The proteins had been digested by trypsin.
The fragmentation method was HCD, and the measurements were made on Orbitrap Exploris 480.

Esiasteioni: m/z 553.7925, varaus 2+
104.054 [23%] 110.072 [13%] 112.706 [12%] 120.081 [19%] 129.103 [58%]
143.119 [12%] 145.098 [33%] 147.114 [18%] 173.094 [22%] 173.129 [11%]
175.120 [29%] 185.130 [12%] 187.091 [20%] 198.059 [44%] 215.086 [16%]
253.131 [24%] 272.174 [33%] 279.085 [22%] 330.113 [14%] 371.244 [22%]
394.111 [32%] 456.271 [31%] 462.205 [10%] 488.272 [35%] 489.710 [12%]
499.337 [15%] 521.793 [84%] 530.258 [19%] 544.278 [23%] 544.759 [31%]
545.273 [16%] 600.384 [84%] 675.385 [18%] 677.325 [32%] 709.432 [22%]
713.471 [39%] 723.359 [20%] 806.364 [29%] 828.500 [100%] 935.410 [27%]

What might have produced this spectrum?
* MM[Oxidation]DITKVPR (good)
* M[Oxidation]MDITKVPR (speculative)
Same sequence; the site is what is uncertain.

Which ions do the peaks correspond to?
104.054 → imm M
175.120 → y1
215.086 → b2-CH4SO
272.174 → y2
279.085 → b2
330.113 → b3-CH4SO
371.244 → y3
394.111 → b3
456.271 → y8-CH4SO^2+
488.272 → y8^2+
499.337 → y4
521.793 → parent-CH4SO^2+
600.384 → y5
713.471 → y6
828.500 → y7
Another precursor seems to contribute: TAEEFSMHR, charge 2, m/z 554.25; its peaks: b2 173.094, y4 530.258, y5 677.325, y6 806.364, y7 935.410